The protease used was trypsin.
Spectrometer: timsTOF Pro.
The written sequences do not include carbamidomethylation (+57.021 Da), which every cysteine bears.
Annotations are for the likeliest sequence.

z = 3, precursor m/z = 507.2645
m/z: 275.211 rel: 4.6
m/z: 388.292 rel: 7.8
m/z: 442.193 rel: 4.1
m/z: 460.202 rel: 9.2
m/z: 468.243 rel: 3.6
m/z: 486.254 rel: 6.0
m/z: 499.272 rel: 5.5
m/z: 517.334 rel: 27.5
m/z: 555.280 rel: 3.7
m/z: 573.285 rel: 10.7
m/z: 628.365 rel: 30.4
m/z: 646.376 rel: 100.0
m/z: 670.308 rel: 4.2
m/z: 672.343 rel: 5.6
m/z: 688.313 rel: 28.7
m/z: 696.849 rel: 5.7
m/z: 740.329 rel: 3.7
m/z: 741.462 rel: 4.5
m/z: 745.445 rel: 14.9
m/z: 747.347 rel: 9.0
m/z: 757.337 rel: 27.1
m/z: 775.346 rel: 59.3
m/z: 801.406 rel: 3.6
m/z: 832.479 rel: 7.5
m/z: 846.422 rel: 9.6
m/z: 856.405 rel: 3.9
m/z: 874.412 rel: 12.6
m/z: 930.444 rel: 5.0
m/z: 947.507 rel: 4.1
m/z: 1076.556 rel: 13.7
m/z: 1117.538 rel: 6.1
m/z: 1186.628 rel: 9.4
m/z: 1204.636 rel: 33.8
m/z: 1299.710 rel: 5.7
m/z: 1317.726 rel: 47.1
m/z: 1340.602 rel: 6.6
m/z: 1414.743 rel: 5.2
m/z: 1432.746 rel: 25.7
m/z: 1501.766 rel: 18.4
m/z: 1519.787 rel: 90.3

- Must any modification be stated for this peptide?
  No, there is none to report.

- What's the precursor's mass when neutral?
  With 1.00728 as the proton mass, (m/z − 1.00728) × 3 = 1518.772 Da.

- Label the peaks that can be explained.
  275.211 → y2
388.292 → y3
517.334 → y4
646.376 → y5
745.445 → y6
832.479 → y7
947.507 → y8
1076.556 → y9
1204.636 → y10
1317.726 → y11
1432.746 → y12
573.285 → b5
688.313 → b6
775.346 → b7
874.412 → b8
628.365 → y5-H2O
1186.628 → y10-H2O
1299.710 → y11-H2O
1414.743 → y12-H2O
555.280 → b5-H2O
670.308 → b6-H2O
757.337 → b7-H2O
856.405 → b8-H2O
747.347 → a7
846.422 → a8
1519.787 → prec
460.202 → internal KEDS
486.254 → internal DLKE

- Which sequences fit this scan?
  SDLKEDSVEELKK [near certain]